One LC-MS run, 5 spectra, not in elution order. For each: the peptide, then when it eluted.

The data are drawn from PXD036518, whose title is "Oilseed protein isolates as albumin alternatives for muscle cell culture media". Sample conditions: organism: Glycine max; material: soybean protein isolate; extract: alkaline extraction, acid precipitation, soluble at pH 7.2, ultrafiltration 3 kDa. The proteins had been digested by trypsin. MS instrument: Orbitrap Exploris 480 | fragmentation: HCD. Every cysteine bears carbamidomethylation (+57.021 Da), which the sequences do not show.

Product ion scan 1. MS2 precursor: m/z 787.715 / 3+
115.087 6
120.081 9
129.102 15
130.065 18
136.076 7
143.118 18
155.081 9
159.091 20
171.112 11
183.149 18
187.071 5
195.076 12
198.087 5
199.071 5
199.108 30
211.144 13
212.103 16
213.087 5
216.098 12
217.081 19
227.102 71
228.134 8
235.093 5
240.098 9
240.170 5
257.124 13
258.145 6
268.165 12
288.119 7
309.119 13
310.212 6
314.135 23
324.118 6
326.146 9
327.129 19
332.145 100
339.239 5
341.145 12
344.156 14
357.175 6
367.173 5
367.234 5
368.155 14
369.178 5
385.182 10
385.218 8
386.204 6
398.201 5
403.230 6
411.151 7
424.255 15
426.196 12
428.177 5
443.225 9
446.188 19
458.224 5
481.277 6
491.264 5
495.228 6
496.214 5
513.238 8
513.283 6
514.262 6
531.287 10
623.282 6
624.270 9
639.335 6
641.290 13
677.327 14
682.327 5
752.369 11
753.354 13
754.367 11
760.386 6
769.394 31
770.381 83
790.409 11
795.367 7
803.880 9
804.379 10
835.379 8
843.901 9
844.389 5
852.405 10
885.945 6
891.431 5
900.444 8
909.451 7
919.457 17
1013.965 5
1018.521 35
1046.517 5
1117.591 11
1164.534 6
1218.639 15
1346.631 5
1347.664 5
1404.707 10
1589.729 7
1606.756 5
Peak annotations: 136.08 [imm. Y], 159.09 [imm. W], 198.09 [b2-H2O], 199.07 [b2-NH3], 216.10 [b2], 217.08 [y2-H2O], 235.09 [y2], 268.17 [int(GPL)], 310.21 [int(PLV)], 314.14 [y3-H2O], 326.15 [b3-H2O], 327.13 [b3-NH3], 332.15 [y3], 341.15 [int(NPE)], 344.16 [b3], 367.23 [int(GPLV)], 424.26 [int(PLVN)], 426.20 [b4-NH3], 428.18 [y4-H2O], 443.23 [b4], 446.19 [y4], 641.29 [b6-H2O], 682.33 [b12++], 754.37 [b7-H2O], 795.37 [b14-NH3++], 803.88 [b14++], 804.38 [b14++ isotope], 852.41 [b15++], 1046.52 [b9-NH3], 1346.63 [b12-NH3], 1606.76 [b14]
Putative peptide: QSQVSELKYEGNWGPLVNPES
Chance of being right: 0.99
tR = 54.9 min

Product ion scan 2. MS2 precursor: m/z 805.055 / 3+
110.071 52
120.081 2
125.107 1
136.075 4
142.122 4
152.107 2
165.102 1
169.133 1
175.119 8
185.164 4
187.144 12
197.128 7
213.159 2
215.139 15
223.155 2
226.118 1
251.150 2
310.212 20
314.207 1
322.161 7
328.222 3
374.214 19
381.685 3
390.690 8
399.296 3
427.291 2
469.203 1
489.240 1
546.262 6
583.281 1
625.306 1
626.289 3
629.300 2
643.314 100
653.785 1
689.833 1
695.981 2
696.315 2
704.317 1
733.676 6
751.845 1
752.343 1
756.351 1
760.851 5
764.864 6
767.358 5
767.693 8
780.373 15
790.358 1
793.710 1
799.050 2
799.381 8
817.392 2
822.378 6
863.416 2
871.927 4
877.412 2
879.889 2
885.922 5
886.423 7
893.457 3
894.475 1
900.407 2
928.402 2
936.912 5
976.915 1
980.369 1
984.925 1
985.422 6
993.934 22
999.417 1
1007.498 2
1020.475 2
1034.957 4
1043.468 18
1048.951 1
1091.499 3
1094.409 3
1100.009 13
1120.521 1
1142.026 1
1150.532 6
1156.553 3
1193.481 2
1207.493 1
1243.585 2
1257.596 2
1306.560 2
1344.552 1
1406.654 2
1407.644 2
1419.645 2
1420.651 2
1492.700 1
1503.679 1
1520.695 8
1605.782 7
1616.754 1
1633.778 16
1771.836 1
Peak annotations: 110.07 [imm. H], 136.08 [imm. Y], 175.12 [y1], 185.16 [int(LV-CO)], 187.14 [a2], 197.13 [b2-H2O], 213.16 [int(LV)], 215.14 [b2], 223.16 [int(LH-CO)], 251.15 [int(LH)], 310.21 [b3-H2O], 314.21 [int(TLV)], 322.16 [y6++], 328.22 [b3], 374.21 [y3], 381.69 [y7-H2O++], 390.69 [y7++], 399.30 [a4], 427.29 [b4], 469.20 [int(PGDAQ)], 489.24 [y4], 546.26 [y5], 625.31 [y6-H2O], 626.29 [y6-NH3], 629.30 [y11++], 643.31 [y6], 695.98 [y18+++], 696.32 [y18+++ isotope], 733.68 [y19+++], 751.85 [b13-H2O++], 752.34 [b13-NH3++], 756.35 [y13-NH3++], 760.85 [b13++], 764.86 [y13++], 767.36 [y20+++], 767.69 [y20+++ isotope], 780.37 [y7], 799.05 [p-H2O+++], 799.38 [p-NH3+++], 817.39 [b14++], 822.38 [y14++], 877.41 [b15-NH3++], 879.89 [y15++], 885.92 [b15++], 886.42 [b15++ isotope], 893.46 [y8], 928.40 [y16-NH3++], 936.91 [y16++], 984.93 [y17-H2O++], 985.42 [y17-NH3++], 993.93 [y17++], 1007.50 [y9], 1020.48 [b18++], 1034.96 [y18-NH3++], 1043.47 [y18++], 1091.50 [y19-NH3++], 1100.01 [y19++], 1142.03 [y20-NH3++], 1150.53 [y20++], 1156.55 [b10], 1243.59 [b11], 1257.60 [y11], 1406.65 [b12], 1492.70 [a13], 1503.68 [b13-NH3], 1520.70 [b13], 1605.78 [a14], 1616.75 [b14-NH3], 1633.78 [b14]
Putative peptide: LTLVNNDDRDSYNLHPGDAQR
Chance of being right: 0.99
tR = 44.4 min

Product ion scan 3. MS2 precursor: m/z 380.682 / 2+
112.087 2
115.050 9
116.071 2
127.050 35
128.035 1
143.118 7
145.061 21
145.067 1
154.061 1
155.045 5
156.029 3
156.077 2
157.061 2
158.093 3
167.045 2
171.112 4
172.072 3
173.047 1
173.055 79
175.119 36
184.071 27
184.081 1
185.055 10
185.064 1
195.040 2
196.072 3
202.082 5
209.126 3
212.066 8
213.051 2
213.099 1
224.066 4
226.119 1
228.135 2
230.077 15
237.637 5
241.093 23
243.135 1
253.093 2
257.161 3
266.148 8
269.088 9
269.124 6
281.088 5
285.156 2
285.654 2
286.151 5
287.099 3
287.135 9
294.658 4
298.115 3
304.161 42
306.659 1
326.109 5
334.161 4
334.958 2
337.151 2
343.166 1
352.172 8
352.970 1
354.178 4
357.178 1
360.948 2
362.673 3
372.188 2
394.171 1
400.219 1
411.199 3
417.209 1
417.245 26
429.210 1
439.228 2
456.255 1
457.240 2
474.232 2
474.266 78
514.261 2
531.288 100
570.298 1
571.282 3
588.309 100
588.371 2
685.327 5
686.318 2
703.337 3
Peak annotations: 112.09 [imm. R-NH3], 115.05 [int(GG)], 143.12 [int(GI-CO)], 145.06 [a2], 155.05 [b2-H2O], 156.03 [b2-NH3], 158.09 [y1-NH3], 171.11 [int(GI)], 172.07 [int(GGG)], 173.06 [b2], 175.12 [y1], 202.08 [a3], 212.07 [b3-H2O], 213.05 [b3-NH3], 228.14 [int(GGI)], 230.08 [b3], 237.64 [y4++], 243.14 [int(IE)], 266.15 [y5++], 269.09 [b4-H2O], 285.16 [int(GGGI)], 285.65 [y6-H2O++], 286.15 [y2-H2O], 287.10 [b4], 287.14 [y2-NH3], 294.66 [y6++], 304.16 [y2], 326.11 [b5-H2O], 343.17 [y7-H2O++], 352.17 [y7++], 357.18 [int(GGIE)], 400.22 [y3-NH3], 417.25 [y3], 456.26 [y4-H2O], 457.24 [y4-NH3], 474.27 [y4], 514.26 [y5-NH3], 531.29 [y5], 570.30 [y6-H2O], 571.28 [y6-NH3], 588.31 [y6], 685.33 [y7-H2O], 703.34 [y7]
Putative peptide: GN[Deamidated]GGGIER
Chance of being right: 0.98
tR = 26.1 min

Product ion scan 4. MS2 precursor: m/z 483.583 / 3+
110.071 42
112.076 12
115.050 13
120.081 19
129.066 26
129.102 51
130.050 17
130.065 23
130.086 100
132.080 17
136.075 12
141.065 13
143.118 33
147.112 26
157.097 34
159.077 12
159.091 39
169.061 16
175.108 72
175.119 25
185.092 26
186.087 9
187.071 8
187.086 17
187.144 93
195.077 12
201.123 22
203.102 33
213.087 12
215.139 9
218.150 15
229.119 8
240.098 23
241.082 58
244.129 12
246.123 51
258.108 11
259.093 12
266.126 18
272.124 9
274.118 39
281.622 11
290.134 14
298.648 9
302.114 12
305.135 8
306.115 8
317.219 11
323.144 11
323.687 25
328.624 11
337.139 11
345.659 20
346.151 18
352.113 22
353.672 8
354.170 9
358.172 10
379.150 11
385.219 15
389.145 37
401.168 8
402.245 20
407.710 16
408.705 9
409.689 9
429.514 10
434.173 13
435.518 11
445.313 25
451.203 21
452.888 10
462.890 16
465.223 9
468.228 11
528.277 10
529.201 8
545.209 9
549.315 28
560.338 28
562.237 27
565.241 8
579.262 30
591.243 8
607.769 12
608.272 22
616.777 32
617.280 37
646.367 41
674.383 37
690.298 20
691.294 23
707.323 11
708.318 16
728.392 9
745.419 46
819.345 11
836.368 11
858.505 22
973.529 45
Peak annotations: 129.10 [y1-H2O], 130.09 [y1-NH3], 147.11 [y1], 159.09 [imm. W], 175.11 [a2], 185.09 [b2-H2O], 201.12 [y2-NH3], 203.10 [b2], 218.15 [y2], 272.12 [b3-H2O], 290.13 [b3], 317.22 [y3], 358.17 [int(NN[Deamidated]K)], 389.15 [int(SWD)], 445.31 [y4], 560.34 [y5], 591.24 [b5], 674.38 [y6], 728.39 [y7-NH3], 745.42 [y7], 858.51 [y8], 973.53 [y9]
Putative peptide: TTSWDLANN[Deamidated]KVAK
Chance of being right: 0.98
tR = 37.7 min

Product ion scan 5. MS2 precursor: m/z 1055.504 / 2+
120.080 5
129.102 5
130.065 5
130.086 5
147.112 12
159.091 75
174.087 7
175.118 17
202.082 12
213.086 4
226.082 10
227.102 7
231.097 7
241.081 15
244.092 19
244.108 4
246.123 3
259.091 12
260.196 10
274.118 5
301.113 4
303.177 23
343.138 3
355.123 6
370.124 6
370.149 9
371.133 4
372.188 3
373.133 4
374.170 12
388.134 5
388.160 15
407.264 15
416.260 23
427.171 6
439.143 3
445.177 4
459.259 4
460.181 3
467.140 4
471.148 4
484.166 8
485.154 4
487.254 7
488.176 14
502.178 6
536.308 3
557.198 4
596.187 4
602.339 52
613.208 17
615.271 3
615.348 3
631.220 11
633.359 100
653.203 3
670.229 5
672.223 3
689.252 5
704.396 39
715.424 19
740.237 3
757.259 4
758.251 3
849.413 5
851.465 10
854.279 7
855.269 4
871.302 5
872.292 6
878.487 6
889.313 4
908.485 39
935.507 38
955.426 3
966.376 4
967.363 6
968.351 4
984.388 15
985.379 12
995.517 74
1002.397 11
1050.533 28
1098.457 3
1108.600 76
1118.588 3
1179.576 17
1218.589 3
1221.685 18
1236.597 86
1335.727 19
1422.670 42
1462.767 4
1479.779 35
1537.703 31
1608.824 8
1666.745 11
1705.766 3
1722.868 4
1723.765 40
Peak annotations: 120.08 [imm. F], 129.10 [y1-H2O], 130.09 [y1-NH3], 147.11 [y1], 174.09 [int(SN-CO)], 202.08 [int(SN)], 226.08 [int(EN-H2O)], 227.10 [int(PE)], 231.10 [a2], 241.08 [b2-H2O], 244.09 [int(EN)], 259.09 [b2], 260.20 [y2], 301.11 [int(NEG)], 355.12 [int(EEN-H2O)], 370.12 [b3-H2O], 372.19 [int(GSNI)], 373.13 [int(EEN)], 374.17 [int(PEF)], 388.13 [b3], 407.26 [y3], 484.17 [b4-H2O], 485.15 [b4-NH3], 487.25 [int(PEFL)], 502.18 [b4], 536.31 [y4], 602.34 [y11-H2O++], 613.21 [b5-H2O], 615.35 [y5-H2O], 631.22 [b5], 633.36 [y5], 670.23 [b6-H2O], 704.40 [y6], 757.26 [b7-H2O], 758.25 [b7-NH3], 851.47 [y7], 871.30 [b8-H2O], 872.29 [b8-NH3], 889.31 [b8], 908.49 [y8], 984.39 [b9-H2O], 985.38 [b9-NH3], 995.52 [y9], 1002.40 [b9], 1098.46 [b10-NH3], 1108.60 [y10], 1221.69 [y11], 1335.73 [y12], 1462.77 [y14-NH3], 1479.78 [y14], 1608.82 [y15], 1722.87 [y16]
Putative peptide: EEENEGSNILSGFAPEFLK
Chance of being right: 0.99
tR = 65.1 min